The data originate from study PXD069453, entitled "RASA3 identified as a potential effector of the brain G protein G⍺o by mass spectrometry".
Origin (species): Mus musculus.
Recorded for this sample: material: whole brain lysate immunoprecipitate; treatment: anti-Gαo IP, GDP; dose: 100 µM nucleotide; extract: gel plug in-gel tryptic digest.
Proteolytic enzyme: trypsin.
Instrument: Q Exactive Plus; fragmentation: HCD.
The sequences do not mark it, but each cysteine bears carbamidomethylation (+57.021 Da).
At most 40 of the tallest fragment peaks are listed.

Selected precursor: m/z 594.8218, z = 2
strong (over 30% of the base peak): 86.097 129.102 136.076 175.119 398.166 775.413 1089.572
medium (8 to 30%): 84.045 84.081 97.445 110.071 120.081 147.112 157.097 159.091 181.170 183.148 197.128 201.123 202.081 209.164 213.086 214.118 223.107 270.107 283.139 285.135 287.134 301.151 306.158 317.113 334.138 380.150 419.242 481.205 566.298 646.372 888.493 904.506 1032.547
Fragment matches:
m/z 175.12: y1 +R
m/z 306.16: y2 +M
m/z 419.24: y3 +L
m/z 646.37: y5 +NL
m/z 775.41: y6 +E
m/z 888.49: y7 +I
m/z 1032.55: y9 +GS
m/z 1089.57: y10 +G
m/z 157.10: b2 +VG
m/z 214.12: b3 +G
m/z 301.15: b4 +S
m/z 283.14: b4-H2O
m/z 129.10: a2
m/z 201.12: internal SI
m/z 202.08: internal GGS
m/z 84.05: imm(E-H2O)
m/z 86.10: imm(L/I)
Ranking: {"VGGSIENLLMR": "99%"}
PTMs: none | Elemental formula: C50H89N15O16S | Monoisotopic mass: 1187.6332 Da | Precursor mass error: -3.5 ppm | Share of listed intensity explained: 49% | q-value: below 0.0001 | Order not fixed by the main ion series: N7-L8